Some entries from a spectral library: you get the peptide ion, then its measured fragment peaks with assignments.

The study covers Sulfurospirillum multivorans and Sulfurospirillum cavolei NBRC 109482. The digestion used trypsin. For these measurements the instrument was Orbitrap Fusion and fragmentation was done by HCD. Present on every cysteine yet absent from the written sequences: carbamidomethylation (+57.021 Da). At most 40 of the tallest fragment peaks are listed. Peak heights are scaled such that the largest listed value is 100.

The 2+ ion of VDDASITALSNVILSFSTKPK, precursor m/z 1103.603
110.071 24
120.081 16 imm. F
129.102 42 y1-18
136.076 44
147.113 19 y1
173.449 29
173.454 100
215.139 16 IT internal
244.166 30 y2
284.124 22
291.166 24
330.130 20 b3
371.120 18
390.235 23
470.188 27 b5-18
484.204 26
488.199 23 b5
512.235 18
560.340 19 y5
583.272 28 b6-18
601.284 30 b6
714.366 17
737.349 17
755.358 16 b8-18
790.432 18
794.442 30 y7
797.477 17
833.437 87
903.519 17 y17^2+
907.525 31 y8
910.562 28
1020.611 33 y9
1063.634 16
1085.590 19
1233.724 26 y11
1320.753 65 y12
1433.837 37 y13
1504.878 36 y14
1605.923 44 y15
1643.883 32
Confidence: 99%

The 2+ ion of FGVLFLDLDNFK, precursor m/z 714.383
120.081 58 imm. F
129.102 21 y1-18
136.076 38
147.113 13 y1
173.451 16
175.119 18
185.165 13 VL-28 internal
199.180 12
201.123 16 LD-28 internal
205.097 68 b2
213.160 13 VL internal
223.108 76
229.118 15 LD internal
233.165 18 LF-28 internal
251.103 63
259.144 21
261.160 17 LF internal
270.181 13 GVL internal
304.165 80 b3
331.209 25
342.202 15 LDL internal
343.161 13 LDN internal
364.187 42
389.254 16 a4
408.224 23 y3
417.249 12 b4
506.225 14 y4-17
523.251 20 y4
558.336 26
629.373 46
636.335 29 y5
700.411 64
751.363 45 y6
829.454 40
864.447 73 y7
930.501 64
1011.515 100 y8
1043.585 13
1124.599 53 y9
1158.612 14
Confidence: 99%

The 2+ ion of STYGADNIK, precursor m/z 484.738
116.071 16
129.102 7 y1-18
130.086 4 y1-17
136.076 92 imm. Y
143.082 32
147.113 10 y1
161.092 42 a2
169.097 5
171.076 8 b2-18
189.087 30 b2
221.092 7 YG internal
230.077 4 DN internal
237.123 13
247.108 4
260.197 5 y2
301.114 3 ADN internal
306.145 3
334.140 6 b3-18
357.213 3 y3-17
358.136 8 GADN internal
365.211 3
374.240 12 y3
390.698 6 y7^2+
407.156 4 YGAD internal
426.199 5
443.225 8
454.194 7
471.220 7
475.733 4 precursor-18^2+
489.267 11 y4
504.173 4
521.200 5
560.304 16 y5
589.262 6
606.289 6
617.262 5
617.326 100 y6
634.284 6
729.415 5
780.390 75 y7
Confidence: 99%